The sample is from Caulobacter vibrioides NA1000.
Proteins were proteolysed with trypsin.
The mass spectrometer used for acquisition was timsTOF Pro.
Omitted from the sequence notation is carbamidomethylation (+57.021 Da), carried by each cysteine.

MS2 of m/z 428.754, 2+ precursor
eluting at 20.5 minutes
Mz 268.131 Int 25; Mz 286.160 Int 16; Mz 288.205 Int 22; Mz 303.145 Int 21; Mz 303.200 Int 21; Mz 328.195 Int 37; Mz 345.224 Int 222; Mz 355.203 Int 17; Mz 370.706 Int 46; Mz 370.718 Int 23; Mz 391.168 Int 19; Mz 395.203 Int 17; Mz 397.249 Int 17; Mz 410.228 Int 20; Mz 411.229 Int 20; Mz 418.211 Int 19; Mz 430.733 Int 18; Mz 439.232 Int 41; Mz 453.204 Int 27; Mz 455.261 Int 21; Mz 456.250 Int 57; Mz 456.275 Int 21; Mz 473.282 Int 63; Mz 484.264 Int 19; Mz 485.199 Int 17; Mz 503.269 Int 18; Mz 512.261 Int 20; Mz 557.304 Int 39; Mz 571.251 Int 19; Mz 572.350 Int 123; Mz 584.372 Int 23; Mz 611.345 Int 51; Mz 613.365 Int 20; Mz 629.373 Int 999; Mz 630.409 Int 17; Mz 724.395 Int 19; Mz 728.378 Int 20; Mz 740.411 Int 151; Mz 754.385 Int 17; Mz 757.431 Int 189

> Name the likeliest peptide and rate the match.
VQGVQGLR, probability 99%

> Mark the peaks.
b3-17 268.131, y2 288.205, y3-17 328.195, y3 345.224, y7-17^2 370.706, y4 473.282, y5 572.350, y6 629.373, y7-17 740.411, y7 757.431